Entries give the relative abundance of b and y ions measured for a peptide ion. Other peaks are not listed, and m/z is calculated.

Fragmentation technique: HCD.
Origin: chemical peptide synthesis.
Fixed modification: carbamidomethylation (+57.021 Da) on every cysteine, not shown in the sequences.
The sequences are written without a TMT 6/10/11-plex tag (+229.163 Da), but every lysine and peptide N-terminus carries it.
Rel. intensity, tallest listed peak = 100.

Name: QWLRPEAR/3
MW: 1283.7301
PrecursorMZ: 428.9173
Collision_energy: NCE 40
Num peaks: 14
175.119 100 y1+
236.629 5 y4++
246.156 56 y2+
314.680 2 y5++
358.229 50 b1+
371.222 3 y6++
375.199 7 y3+
407.250 9 b4++
455.777 2 b5++
464.262 7 y7++
472.251 41 y4+
520.298 12 b6++
544.308 26 b2+
657.392 10 b3+

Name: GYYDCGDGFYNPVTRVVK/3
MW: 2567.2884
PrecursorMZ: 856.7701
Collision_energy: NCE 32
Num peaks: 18
287.192 47 b1+
365.760 4 y4++
376.276 85 y1+
416.284 4 y5++
450.255 53 b2+
475.344 43 y2+
514.345 30 y7++
571.366 13 y8++
574.413 36 y3+
613.318 34 b3+
652.898 11 y9++
726.432 6 y10++
728.345 100 b4+
730.514 4 y4+
754.943 92 y11++
812.456 6 y12++
831.561 9 y5+
840.967 9 y13++

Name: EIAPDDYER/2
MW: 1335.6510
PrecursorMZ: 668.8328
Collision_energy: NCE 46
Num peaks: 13
175.119 87 y1+
304.162 8 y2+
359.213 100 b1+
467.225 64 y3+
472.297 53 b2+
543.334 47 b3+
582.252 28 y4+
697.279 2 y5+
755.414 8 b5+
794.332 7 y6+
865.369 4 y7+
870.441 17 b6+
978.453 5 y8+

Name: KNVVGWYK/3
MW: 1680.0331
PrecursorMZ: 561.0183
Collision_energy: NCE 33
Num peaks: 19
294.218 7 b1++
351.239 28 b2++
376.276 23 y1+
400.773 100 b3++
450.308 86 b4++
478.818 38 b5++
539.339 72 y2+
571.858 26 b6++
587.428 3 b1+
653.390 11 b7++
701.471 3 b2+
725.418 10 y3+
782.440 57 y4+
800.539 4 b3+
881.508 20 y5+
899.608 4 b4+
956.629 3 b5+
980.577 1 y6+
1094.620 3 y7+

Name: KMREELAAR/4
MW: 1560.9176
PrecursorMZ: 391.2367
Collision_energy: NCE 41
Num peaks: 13
175.119 100 y1+
246.156 20 y2+
282.159 5 y7+++
292.195 6 b3+++
294.218 18 b1++
317.193 45 y3+
359.738 15 b2++
378.223 23 b5+++
430.277 24 y4+
488.256 14 y8++
559.320 17 y5+
566.831 9 b5++
688.362 12 y6+